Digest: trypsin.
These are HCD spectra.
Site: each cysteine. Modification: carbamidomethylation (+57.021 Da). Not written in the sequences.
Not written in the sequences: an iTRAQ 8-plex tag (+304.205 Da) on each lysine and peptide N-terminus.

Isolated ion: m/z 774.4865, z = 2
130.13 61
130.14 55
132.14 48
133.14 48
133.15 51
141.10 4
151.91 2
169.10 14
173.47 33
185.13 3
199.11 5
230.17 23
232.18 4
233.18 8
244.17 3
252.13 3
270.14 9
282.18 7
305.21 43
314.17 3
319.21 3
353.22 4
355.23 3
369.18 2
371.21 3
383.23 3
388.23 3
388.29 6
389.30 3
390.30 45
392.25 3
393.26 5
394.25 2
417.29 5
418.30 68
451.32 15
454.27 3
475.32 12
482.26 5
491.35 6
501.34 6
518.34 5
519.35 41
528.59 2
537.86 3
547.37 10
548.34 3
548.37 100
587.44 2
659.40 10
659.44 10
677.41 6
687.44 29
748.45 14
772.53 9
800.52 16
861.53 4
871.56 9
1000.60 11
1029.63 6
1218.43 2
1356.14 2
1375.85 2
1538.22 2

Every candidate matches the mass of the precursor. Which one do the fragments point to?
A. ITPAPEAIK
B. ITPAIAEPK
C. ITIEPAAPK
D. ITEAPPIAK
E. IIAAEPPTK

Answer: B (ITPAIAEPK). b and y ion matches: 6 for A, 12 for B, 7 for C, 4 for D and 2 for E.

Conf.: 99%
Annotated peaks:
PA-CO internal: 141.10
PA internal: 169.10
AI internal: 185.13
TP internal: 199.11
TPA-H2O internal: 252.13
TPA internal: 270.14
PAI internal: 282.18
intact tag: 305.21
IAE internal: 314.17
PAIA internal: 353.22
TPAI internal: 383.23
a1: 390.30
b1: 418.30
y1: 451.32
PAIAE internal: 482.26
a2: 491.35
b2-H2O: 501.34
b2: 519.35
y2: 548.37
y3-H2O: 659.40
a4: 659.44
y3: 677.41
b4: 687.44
y4: 748.45
a5: 772.53
b5: 800.52
y5: 861.53
b6: 871.56
b7: 1000.60
y7: 1029.63